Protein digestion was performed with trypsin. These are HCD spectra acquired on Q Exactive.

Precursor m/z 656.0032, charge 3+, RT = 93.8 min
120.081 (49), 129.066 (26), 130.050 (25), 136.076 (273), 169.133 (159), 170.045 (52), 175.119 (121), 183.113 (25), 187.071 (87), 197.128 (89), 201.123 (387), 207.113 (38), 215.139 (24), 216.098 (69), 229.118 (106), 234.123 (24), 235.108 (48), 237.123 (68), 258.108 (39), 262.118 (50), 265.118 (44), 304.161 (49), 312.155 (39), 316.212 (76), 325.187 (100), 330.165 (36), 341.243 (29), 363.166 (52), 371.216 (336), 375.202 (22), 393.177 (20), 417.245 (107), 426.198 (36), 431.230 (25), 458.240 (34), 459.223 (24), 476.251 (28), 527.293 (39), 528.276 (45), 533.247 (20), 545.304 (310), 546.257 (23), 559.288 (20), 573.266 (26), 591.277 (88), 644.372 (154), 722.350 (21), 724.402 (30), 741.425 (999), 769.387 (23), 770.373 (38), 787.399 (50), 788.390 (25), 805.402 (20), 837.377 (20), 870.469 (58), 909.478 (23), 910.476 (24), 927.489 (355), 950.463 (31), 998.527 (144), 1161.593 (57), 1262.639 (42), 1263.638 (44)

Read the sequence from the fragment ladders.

Precursor (3+) at m/z 656.0032: neutral mass 1964.988 Da.

In the y series, reading runs from the C-terminus and begins at water plus a proton (19.018):
y1 175.119: +156.101 = R
y2 304.161: +129.042 = E
y3 417.245: +113.084 = L/I
y4 545.304: +128.059 = Q
y5 644.372: +99.068 = V
y6 741.425: +97.053 = P
y7 870.469: +129.044 = E
y8 927.489: +57.020 = G
y9 998.527: +71.038 = A
y10 1161.593: +163.066 = Y
y11 1262.639: +101.046 = T
Between the last y ion and the whole peptide (MH+): 703.36 = an unresolved gap

Beginning at a proton (1.007), read the b ions from the N-terminus:
b2 229.118: +228.111 = a gap consistent with D + L/I, or E + V, or M + P
b3 330.165: +101.047 = T
b5 591.277: +261.112 = a gap consistent with F + N
b7 805.402: +214.125 = a gap consistent with L/I + T

The complement of y 1262.639 lies 113.09 from b 591.277: L/I

Combined: <228.111>T<261.112>LTYAGEPVQLER. These steps give only the mass of each gap. L is written for L/I.

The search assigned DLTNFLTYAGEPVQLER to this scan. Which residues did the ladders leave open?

DL weighs 228.111, for the gap of 228.111.
NF weighs 261.111, for the gap of 261.112.
Total: 1964.984 Da calculated, 1964.988 Da from the precursor.

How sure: 0.99
Fragment assignments: y6 = 741.425; a2 = 201.123; y8 = 927.489; y6++ = 371.216; y4 = 545.304; immonium Y = 136.076; internal-PV-CO = 169.133; y5 = 644.372; y9 = 998.527; y1 = 175.119; y3 = 417.245; b2 = 229.118; internal-PVQ = 325.187; internal-PV = 197.128; b5 = 591.277; internal-GE = 187.071; internal-TN = 216.098; internal-TY-CO = 237.123; y7 = 870.469; y10 = 1161.593; internal-TNF = 363.166; internal-NF = 262.118; b7-H2O = 787.399; immonium F = 120.081; y2 = 304.161; internal-YA = 235.108; y4-NH3 = 528.276; internal-TY = 265.118; y11 iso1 = 1263.638; y11 = 1262.639; y4-H2O = 527.293; b3-H2O = 312.155; internal-AGE = 258.108; internal-YA-CO = 207.113; b4-H2O = 426.198; b3 = 330.165; b8-H2O = 950.463; y6-NH3 = 724.402; internal-LTNF = 476.251; b5-H2O = 573.266; internal-AG = 129.066; y8-H2O iso1 = 910.476; internal-NF-CO = 234.123; internal-LT = 215.139; y8-H2O = 909.478; internal-NFL = 375.202; b7 = 805.402; internal-TYAG = 393.177